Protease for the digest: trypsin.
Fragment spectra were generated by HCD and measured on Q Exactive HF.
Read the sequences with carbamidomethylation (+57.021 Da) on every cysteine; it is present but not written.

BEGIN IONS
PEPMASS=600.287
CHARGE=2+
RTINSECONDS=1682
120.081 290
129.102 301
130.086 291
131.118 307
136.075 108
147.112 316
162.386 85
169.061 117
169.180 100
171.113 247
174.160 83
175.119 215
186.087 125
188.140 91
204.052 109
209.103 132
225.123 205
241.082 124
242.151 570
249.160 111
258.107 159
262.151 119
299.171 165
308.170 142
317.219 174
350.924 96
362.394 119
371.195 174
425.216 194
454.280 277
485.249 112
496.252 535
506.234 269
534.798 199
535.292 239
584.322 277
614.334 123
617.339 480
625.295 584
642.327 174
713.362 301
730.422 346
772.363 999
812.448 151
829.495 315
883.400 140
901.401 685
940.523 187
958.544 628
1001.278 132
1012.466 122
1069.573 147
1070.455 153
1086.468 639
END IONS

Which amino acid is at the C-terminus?
Arginine, symbol R.

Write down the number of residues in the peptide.
10 residues in total.

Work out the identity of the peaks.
[(120.08, "imm(F)"), (136.08, "imm(Y)"), (171.11, "b2"), (175.12, "y1"), (262.15, "y2"), (299.17, "b3"), (425.22, "y3"), (496.25, "y4"), (506.23, "y8-H2O^2"), (625.30, "y5"), (772.36, "y6"), (883.40, "y7-H2O"), (901.40, "y7")]

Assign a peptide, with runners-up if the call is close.
LGQEFEAYSR (almost certain, 99%)

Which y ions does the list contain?
y1, y2, y3, y4, y5, y6 and y7.